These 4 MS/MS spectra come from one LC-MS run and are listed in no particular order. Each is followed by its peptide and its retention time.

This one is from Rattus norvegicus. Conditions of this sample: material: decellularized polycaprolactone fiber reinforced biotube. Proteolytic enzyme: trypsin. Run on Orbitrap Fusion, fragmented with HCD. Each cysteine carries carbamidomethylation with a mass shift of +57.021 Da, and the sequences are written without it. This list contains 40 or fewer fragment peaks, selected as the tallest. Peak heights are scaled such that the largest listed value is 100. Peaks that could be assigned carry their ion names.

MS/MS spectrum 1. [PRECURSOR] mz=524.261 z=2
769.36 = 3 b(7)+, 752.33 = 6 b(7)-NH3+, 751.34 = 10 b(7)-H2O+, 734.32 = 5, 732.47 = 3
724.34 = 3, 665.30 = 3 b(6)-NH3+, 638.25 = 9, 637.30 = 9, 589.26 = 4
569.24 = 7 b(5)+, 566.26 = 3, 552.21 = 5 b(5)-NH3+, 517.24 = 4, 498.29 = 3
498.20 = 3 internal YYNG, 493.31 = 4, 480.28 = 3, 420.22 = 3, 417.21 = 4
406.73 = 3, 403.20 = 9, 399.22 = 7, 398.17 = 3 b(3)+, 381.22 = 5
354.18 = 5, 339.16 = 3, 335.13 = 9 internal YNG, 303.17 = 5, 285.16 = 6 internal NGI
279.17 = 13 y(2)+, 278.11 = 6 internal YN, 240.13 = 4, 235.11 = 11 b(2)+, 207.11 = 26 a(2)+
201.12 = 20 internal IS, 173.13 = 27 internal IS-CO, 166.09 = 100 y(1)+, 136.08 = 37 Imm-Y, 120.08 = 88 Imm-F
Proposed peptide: AYYNGISLF (confidence 98%)
Recorded at 82.8 min

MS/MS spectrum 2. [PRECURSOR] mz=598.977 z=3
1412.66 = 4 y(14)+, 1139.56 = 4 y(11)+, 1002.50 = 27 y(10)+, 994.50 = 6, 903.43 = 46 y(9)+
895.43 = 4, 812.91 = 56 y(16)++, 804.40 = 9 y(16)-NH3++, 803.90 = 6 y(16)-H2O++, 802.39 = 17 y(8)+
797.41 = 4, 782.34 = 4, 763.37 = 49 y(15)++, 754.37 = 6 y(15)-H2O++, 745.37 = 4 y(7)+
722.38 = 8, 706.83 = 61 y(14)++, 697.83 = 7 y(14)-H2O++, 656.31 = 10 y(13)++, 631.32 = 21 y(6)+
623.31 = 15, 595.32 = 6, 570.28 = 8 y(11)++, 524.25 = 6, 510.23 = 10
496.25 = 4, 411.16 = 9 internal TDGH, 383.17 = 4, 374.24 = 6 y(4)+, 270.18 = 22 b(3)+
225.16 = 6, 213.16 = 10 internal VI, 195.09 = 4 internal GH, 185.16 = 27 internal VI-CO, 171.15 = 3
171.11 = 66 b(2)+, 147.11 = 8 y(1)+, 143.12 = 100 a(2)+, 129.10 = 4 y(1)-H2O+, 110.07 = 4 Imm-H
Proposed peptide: AVVITDGHVTGNPCGGIK (confidence 99%)
Recorded at 30.7 min

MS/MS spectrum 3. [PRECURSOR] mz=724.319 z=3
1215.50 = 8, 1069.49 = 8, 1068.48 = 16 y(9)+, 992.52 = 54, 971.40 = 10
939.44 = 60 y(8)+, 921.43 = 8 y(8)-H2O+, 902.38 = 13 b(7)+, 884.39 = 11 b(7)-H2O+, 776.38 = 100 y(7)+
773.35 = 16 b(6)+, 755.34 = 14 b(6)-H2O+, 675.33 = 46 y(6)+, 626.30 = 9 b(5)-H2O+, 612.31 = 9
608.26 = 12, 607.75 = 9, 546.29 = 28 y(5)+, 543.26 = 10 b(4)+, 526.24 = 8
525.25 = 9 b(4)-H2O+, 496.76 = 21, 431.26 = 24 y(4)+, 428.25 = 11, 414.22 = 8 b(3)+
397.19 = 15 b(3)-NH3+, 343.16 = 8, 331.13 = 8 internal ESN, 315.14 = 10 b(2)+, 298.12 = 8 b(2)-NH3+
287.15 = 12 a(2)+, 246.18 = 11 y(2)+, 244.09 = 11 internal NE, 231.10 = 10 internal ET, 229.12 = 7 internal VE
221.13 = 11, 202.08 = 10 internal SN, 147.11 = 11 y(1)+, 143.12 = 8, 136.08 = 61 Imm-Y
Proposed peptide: QWVETEESNEYTEDGQVK (confidence 99%)
Recorded at 35.3 min

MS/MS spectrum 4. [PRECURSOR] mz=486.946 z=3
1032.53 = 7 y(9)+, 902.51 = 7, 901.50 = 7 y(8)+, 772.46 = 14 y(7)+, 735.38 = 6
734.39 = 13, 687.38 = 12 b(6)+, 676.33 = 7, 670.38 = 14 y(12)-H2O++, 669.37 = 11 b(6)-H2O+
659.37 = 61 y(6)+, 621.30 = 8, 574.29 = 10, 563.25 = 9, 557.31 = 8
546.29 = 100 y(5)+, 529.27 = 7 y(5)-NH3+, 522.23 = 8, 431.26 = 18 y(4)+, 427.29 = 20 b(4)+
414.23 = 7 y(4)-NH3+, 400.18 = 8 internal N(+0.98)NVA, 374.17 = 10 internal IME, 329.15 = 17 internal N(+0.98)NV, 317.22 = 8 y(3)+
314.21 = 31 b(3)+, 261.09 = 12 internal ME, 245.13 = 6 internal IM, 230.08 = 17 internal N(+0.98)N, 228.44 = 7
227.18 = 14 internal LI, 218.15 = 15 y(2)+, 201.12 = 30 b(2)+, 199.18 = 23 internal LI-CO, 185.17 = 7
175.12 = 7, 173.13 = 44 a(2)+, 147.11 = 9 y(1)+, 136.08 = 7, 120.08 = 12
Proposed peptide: TVLIMELIN(+0.98)NVAK (confidence 98%)
Recorded at 84.3 min